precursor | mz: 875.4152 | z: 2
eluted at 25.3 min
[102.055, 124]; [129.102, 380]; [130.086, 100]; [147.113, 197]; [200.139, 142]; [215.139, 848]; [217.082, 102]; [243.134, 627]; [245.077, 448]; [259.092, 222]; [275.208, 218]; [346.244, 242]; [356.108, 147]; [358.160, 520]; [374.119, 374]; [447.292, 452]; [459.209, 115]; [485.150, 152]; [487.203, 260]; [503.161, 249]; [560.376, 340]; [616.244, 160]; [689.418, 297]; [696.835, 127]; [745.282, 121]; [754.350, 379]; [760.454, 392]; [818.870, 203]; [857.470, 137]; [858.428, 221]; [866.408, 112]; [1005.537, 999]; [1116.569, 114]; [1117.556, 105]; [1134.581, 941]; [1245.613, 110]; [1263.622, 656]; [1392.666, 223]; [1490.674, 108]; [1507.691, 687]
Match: LEDEEEMNAELTAKK
Match confidence: 0.99
PTMs: none; Formula: C72H120N18O30S; Monoisotopic mass: 1748.8138 Da; Precursor mass error: +1.1 ppm; Cleavages seen: 13 of 14; Measured neutral mass: 1748.816 Da
Matched peaks: 147.113: y1, 275.208: y2, 346.244: y3, 447.292: y4, 560.376: y5, 689.418: y6, 760.454: y7, 1005.537: y9, 1134.581: y10, 1263.622: y11, 1392.666: y12, 696.835: y12²⁺, 1507.691: y13, 754.350: y13²⁺, 818.870: y14²⁺, 243.134: b2, 358.160: b3, 487.203: b4, 616.244: b5, 745.282: b6, 129.102: y1-H2O, 130.086: y1-NH3, 857.470: y8-NH3, 1116.569: y10-H2O, 1117.556: y10-NH3, 1245.613: y11-H2O, 1490.674: y13-NH3, 215.139: a2, 459.209: a4, 866.408: precursor-H2O²⁺, 200.139: internal AK, 217.082: internal ED-CO, 245.077: internal ED, 259.092: internal EE, 356.108: internal EDE-H2O, 374.119: internal EDE, 503.161: internal EDEE, 102.055: Imm-E

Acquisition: The sample was obtained from Homo sapiens. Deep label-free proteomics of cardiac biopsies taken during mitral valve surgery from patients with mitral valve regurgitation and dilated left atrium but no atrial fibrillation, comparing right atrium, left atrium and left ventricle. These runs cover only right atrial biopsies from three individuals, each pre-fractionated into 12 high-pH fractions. Sample details: material: right atrium biopsy; clinical group: mitral valve regurgitation; fraction: 5. The digestion used trypsin. Spectra from Q Exactive, fragmentation method HCD.